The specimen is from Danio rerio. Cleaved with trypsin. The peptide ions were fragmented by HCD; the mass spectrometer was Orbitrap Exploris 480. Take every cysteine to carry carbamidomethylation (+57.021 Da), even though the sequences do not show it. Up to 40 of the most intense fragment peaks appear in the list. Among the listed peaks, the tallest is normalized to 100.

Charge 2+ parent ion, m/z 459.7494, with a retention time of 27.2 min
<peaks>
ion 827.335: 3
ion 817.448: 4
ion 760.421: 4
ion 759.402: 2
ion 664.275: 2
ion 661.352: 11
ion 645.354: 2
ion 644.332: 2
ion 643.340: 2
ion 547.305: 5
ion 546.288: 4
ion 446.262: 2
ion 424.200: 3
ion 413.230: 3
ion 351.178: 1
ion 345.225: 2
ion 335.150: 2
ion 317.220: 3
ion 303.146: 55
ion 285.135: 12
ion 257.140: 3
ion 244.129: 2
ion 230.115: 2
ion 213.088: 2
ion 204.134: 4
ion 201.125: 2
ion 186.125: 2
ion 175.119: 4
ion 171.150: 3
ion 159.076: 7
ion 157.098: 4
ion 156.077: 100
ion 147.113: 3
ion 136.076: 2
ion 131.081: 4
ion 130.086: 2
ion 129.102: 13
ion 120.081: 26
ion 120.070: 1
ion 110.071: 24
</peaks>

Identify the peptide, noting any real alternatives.
TGVNTEIGK
Estimated confidence: almost certain
Not ruled out: none

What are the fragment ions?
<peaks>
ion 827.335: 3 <n/a>
ion 817.448: 4 <y8>
ion 760.421: 4 <y7>
ion 759.402: 2 <n/a>
ion 664.275: 2 <n/a>
ion 661.352: 11 <y6>
ion 645.354: 2 <n/a>
ion 644.332: 2 <y6-NH3>
ion 643.340: 2 <y6-H2O>
ion 547.305: 5 <y5>
ion 546.288: 4 <n/a>
ion 446.262: 2 <y4>
ion 424.200: 3 <n/a>
ion 413.230: 3 <n/a>
ion 351.178: 1 <n/a>
ion 345.225: 2 <n/a>
ion 335.150: 2 <n/a>
ion 317.220: 3 <y3>
ion 303.146: 55 <n/a>
ion 285.135: 12 <n/a>
ion 257.140: 3 <n/a>
ion 244.129: 2 <n/a>
ion 230.115: 2 <n/a>
ion 213.088: 2 <n/a>
ion 204.134: 4 <y2>
ion 201.125: 2 <n/a>
ion 186.125: 2 <y2-H2O>
ion 175.119: 4 <n/a>
ion 171.150: 3 <n/a>
ion 159.076: 7 <b2>
ion 157.098: 4 <n/a>
ion 156.077: 100 <n/a>
ion 147.113: 3 <y1>
ion 136.076: 2 <n/a>
ion 131.081: 4 <a2>
ion 130.086: 2 <y1-NH3>
ion 129.102: 13 <y1-H2O>
ion 120.081: 26 <n/a>
ion 120.070: 1 <n/a>
ion 110.071: 24 <n/a>
</peaks>